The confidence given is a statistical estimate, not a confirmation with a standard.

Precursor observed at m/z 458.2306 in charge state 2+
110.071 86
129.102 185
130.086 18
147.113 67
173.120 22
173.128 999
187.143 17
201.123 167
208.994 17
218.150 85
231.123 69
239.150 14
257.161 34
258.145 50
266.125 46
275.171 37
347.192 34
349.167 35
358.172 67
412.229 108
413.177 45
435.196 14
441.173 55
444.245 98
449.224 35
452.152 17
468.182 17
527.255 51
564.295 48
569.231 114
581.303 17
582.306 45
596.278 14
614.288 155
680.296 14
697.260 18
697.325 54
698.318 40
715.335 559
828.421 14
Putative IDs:
1) SLTSN[Deamidated]HQK	0.99
Modified residues: deamidation on N5 | Chemical formula: C37H62N12O15 | Calculated monoisotopic mass: 914.4458 Da | Precursor error: +1.0 ppm | Bond coverage: 7 of 7 | Source protein: Caveolae-associated protein 2 (CAVIN2, O95810) | Residues: 274-281 | Protein's organism: Homo sapiens | Neutral mass: 914.447 Da
Fragment matches: 110.07 is immonium H, 129.10 is y1-H2O, 130.09 is y1-NH3, 147.11 is y1, 173.13 is a2, 201.12 is b2, 257.16 is y2-H2O, 258.15 is y2-NH3, 266.13 is internal HQ, 275.17 is y2, 349.17 is y6-H2O 2+, 358.17 is y6 2+, 412.23 is y3, 441.17 is internal TSN[Deamidated]H, 449.22 is precursor-H2O 2+, 468.18 is internal SN[Deamidated]HQ, 527.26 is y4, 596.28 is y5-H2O, 614.29 is y5, 697.33 is y6-H2O, 715.34 is y6, 828.42 is y7

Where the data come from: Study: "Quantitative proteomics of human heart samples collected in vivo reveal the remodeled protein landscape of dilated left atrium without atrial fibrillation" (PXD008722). The origin of the sample is Homo sapiens. Experimental condition: material: right atrium biopsy; clinical group: mitral valve regurgitation; fraction: 6. The protease here was trypsin. Instrument used: Q Exactive. Fragmentation used: HCD.